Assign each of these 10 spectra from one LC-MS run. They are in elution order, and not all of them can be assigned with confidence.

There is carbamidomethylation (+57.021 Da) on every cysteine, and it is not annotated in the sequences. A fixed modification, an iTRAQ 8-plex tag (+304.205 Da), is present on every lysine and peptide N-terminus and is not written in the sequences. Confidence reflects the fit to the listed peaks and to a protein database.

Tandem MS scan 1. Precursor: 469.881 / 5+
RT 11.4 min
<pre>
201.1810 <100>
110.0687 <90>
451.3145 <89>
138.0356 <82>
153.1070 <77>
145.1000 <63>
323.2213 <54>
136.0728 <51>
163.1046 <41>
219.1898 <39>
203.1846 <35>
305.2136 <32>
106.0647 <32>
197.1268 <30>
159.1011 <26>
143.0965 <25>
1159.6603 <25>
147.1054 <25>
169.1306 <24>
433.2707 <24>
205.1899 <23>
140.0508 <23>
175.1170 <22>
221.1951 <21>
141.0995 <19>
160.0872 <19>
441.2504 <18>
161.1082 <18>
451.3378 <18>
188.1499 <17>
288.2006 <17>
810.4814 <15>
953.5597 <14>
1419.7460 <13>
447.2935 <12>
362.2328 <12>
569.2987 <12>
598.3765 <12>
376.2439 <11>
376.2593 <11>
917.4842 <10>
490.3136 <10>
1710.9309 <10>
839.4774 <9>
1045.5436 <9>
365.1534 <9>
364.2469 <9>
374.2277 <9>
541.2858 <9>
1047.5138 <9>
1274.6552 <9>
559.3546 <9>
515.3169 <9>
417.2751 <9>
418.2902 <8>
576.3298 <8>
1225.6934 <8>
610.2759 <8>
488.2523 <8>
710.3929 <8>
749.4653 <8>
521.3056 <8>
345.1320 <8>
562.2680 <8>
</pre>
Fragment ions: none made
Sequences that fit: none found
Observed mass: 2344.369 Da

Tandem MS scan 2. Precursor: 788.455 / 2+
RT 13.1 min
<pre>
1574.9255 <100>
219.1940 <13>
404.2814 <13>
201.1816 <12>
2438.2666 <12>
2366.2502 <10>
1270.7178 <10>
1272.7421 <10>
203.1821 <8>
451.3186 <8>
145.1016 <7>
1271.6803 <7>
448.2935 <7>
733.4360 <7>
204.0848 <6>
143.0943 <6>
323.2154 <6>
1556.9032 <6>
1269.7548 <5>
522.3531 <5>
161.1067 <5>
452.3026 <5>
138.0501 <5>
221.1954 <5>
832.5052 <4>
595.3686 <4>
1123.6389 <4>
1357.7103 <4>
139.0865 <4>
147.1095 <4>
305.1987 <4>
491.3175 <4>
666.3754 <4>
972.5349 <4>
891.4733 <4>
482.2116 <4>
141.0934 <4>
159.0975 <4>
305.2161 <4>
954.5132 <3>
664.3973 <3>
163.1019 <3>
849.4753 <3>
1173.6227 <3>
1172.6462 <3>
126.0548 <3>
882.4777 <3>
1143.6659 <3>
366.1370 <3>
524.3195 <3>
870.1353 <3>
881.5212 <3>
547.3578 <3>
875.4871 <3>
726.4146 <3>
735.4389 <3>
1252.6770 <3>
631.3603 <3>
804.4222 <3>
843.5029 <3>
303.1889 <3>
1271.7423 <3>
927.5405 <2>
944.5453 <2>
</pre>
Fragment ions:
451.3186 y1 +K
843.5029 y5
972.5349 y6 +E
1172.6462 y8 +SI
404.2814 b1 +V
491.3175 b2 +S
733.4360 b4 +IE
954.5132 y6-H2O
944.5453 b7-H2O
Sequences that fit:
1) VSIEGTAYK (fair, 70%)
Observed mass: 1574.895 Da

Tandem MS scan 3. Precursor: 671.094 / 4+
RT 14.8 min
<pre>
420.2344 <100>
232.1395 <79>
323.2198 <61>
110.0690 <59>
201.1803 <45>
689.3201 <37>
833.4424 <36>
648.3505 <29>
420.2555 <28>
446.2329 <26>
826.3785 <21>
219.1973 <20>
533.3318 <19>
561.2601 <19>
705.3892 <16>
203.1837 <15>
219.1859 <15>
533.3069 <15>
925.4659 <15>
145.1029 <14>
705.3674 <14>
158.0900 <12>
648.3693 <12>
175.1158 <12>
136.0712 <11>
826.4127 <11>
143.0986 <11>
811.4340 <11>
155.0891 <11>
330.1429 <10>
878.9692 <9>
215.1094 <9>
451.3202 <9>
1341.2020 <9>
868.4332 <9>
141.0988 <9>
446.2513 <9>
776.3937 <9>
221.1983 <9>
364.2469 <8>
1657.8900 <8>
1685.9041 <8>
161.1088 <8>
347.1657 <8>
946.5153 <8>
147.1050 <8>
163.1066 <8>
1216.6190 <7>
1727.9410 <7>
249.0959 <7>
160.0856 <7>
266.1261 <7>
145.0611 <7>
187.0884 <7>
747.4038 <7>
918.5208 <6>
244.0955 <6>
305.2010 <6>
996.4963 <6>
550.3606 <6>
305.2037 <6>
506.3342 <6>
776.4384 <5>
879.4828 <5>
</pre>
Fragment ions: none made
Sequences that fit: no peptide assigned
Observed mass: 2680.347 Da

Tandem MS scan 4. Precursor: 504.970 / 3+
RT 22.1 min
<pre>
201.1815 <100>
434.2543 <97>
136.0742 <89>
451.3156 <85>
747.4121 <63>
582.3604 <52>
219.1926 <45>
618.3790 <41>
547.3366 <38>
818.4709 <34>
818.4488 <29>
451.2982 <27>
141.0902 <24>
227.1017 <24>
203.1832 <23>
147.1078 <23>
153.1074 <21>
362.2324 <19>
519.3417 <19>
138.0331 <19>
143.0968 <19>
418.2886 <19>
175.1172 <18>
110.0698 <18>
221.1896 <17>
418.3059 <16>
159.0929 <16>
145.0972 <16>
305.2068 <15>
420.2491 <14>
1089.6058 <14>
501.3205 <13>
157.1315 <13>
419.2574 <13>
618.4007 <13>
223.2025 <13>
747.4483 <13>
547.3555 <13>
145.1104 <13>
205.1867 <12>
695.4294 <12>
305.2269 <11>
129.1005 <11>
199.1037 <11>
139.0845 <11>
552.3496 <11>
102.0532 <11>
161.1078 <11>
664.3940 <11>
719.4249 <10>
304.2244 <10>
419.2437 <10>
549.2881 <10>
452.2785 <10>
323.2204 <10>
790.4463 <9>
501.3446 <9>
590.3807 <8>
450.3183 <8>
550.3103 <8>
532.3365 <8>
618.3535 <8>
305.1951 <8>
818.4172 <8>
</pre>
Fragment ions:
451.3156 y1 +K
582.3604 y2 +M
695.4294 y3 +I
434.2543 b1 +E
547.3366 b2 +I
618.3790 b3 +A
747.4121 b4 +E
818.4488 b5 +A
519.3417 a2
590.3807 a3
719.4249 a4
102.0532 E immonium
Sequences that fit:
1) EIAEAIMK (good, 95%)
PTMs: only the fixed ones
Calculated mass: 1511.8843 Da
Observed mass: 1511.888 Da
Stretches of unproven order: none

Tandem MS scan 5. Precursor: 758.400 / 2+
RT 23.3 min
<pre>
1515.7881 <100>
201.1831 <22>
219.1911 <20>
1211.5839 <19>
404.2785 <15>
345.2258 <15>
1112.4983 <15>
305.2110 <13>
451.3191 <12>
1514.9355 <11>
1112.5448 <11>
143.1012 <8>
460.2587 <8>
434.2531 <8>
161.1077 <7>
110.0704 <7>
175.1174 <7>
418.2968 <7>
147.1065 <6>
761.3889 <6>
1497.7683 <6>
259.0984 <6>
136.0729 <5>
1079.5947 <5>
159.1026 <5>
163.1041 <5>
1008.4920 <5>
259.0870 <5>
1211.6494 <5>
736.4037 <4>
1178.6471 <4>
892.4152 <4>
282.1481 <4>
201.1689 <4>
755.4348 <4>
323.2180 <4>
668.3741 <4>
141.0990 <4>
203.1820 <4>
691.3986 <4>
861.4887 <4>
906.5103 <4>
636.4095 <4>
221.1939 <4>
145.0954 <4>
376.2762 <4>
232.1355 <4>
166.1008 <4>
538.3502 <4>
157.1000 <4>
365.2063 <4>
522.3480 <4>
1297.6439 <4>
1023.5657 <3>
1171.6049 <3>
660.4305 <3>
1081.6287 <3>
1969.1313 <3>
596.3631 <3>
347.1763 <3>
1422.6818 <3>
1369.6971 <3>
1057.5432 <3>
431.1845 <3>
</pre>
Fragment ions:
175.1174 y1 +R
345.2258 y3 +LG
460.2587 y4 +D
761.3889 y7 +VSD
892.4152 y8 +M
1112.4983 y10 +GY
404.2785 b1 +V
596.3631 a3
136.0729 Y immonium
305.2110 cleaved tag
Sequences that fit:
1) VGYMVSDDLGR (good, 85%)
PTMs: only the fixed ones
Calculated mass: 1514.7706 Da
Observed mass: 1514.785 Da
Stretches of unproven order: G2-Y3, V5-D7, L9-G10

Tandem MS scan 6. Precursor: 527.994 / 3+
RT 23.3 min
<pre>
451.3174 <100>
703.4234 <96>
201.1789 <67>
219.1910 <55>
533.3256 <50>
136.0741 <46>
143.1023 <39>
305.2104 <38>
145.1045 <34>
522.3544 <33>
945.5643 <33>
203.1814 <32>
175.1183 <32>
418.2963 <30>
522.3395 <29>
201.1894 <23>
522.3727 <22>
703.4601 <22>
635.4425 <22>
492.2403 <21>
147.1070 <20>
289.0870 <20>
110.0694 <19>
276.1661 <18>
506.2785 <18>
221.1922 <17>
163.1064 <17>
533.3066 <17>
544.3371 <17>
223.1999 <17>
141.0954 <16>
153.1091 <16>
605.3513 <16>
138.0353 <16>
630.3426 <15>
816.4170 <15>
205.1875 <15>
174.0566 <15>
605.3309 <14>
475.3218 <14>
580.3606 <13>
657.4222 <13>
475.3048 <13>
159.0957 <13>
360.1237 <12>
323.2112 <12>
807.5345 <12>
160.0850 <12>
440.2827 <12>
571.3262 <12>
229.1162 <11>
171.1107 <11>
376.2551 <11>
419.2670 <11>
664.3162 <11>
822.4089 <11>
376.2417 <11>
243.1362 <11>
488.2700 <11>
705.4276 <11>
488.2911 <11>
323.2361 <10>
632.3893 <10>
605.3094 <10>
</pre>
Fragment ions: none made
Sequences that fit: no peptide assigned
Observed mass: 1580.960 Da

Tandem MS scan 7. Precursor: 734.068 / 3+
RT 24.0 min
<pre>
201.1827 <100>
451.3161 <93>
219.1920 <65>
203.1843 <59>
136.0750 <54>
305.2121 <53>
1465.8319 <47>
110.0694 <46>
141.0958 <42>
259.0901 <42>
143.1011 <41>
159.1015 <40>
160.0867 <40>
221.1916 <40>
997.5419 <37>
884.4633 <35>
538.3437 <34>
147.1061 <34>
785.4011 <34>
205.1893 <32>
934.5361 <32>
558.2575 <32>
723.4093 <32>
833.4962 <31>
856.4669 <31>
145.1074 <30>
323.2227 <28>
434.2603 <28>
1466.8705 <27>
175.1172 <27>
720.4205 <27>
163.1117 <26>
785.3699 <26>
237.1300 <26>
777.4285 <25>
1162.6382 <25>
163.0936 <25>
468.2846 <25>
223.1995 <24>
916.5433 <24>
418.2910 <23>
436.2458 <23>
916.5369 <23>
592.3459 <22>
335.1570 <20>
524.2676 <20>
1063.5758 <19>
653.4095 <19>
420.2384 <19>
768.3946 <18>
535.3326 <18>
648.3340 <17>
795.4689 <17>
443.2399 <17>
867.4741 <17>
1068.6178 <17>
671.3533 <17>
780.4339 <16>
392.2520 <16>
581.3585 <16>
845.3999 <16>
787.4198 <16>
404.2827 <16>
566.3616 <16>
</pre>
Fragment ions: none made
Sequences that fit: unidentified
Observed mass: 2199.182 Da

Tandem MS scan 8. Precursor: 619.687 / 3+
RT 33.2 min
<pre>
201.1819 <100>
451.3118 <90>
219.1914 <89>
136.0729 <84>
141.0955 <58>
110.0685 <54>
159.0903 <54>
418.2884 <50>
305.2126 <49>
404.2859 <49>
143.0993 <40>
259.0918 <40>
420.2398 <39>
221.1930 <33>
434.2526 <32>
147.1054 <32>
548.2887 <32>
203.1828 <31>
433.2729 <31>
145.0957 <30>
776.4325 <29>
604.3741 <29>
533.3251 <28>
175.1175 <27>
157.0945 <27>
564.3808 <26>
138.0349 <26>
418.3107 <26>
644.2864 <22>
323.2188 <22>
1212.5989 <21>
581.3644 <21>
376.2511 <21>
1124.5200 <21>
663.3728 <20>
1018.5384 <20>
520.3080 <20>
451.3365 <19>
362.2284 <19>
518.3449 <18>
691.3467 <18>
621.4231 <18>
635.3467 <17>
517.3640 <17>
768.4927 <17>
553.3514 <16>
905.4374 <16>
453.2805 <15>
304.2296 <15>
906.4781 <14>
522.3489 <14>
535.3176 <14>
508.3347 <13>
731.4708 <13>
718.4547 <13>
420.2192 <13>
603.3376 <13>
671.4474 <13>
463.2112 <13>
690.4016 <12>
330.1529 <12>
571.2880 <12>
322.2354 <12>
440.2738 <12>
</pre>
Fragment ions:
451.3118 y1 +K
621.4231 y3 +GL
768.4927 y4 +F
420.2398 b1 +D
548.2887 b2 +Q
905.4374 b5 +IDE
1018.5384 b6 +I
520.3080 a2
305.2126 cleaved tag
Sequences that fit:
1) DQIDEIAFGLK (good, 85%)
PTMs: only the fixed ones
Calculated mass: 1856.0505 Da
Observed mass: 1856.039 Da
Stretches of unproven order: I3-E5, G9-L10

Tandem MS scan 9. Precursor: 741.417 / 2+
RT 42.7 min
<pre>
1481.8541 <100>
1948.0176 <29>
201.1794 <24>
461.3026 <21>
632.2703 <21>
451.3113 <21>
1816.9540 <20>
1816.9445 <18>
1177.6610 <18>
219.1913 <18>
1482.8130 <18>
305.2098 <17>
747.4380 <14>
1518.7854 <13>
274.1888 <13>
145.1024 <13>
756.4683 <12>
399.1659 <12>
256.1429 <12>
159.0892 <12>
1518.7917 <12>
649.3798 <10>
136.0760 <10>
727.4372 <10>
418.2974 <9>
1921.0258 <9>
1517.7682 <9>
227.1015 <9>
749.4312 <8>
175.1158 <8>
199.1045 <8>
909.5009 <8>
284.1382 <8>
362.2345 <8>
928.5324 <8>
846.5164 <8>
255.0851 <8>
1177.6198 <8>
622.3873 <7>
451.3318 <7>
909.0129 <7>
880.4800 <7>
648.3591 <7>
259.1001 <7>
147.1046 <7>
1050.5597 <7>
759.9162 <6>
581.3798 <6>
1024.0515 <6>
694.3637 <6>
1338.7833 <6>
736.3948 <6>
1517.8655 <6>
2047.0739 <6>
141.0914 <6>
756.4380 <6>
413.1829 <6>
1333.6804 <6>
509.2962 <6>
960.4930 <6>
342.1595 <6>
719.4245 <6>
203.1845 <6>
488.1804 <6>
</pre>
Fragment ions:
175.1158 y1 +R
274.1888 y2 +V
362.2345 b1 +G
509.2962 b2 +F
622.3873 b3 +I
909.5009 b5 +TW
159.0892 W immonium
305.2098 cleaved tag
Sequences that fit:
1) GFITWVAEVR (fair, 75%)
Observed mass: 1480.819 Da

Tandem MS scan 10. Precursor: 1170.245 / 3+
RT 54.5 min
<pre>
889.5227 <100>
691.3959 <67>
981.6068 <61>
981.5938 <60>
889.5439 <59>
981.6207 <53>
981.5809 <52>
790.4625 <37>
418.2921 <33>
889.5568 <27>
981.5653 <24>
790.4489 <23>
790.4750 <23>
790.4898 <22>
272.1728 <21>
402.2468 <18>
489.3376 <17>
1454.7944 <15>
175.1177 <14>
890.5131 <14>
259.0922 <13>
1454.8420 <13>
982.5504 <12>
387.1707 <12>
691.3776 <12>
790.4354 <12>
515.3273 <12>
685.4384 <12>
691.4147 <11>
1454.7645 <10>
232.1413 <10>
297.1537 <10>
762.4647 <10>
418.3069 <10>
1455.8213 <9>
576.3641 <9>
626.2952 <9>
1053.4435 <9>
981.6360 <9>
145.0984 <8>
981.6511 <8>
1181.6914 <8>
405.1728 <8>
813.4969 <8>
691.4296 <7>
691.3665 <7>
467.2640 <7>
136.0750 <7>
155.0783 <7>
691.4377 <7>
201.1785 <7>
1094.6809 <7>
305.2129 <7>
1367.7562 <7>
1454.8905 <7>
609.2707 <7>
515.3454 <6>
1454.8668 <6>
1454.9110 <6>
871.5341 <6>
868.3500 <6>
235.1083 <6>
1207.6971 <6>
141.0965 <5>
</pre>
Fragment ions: none made
Sequences that fit: unassigned
Observed mass: 3507.713 Da

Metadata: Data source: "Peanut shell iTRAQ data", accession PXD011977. Organism of origin: Arachis hypogaea. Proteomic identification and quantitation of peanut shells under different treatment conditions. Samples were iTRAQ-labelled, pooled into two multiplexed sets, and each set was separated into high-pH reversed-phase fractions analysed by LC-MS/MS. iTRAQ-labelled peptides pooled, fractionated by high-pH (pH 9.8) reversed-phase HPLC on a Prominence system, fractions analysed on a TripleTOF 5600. Conditions of this sample: run type: fraction series; material: shell; extract: high-pH reversed-phase peptide fraction; itraq channels: mixed treatment conditions. Protease for the digest: trypsin. Tandem mass spectra were obtained on TripleTOF 5600.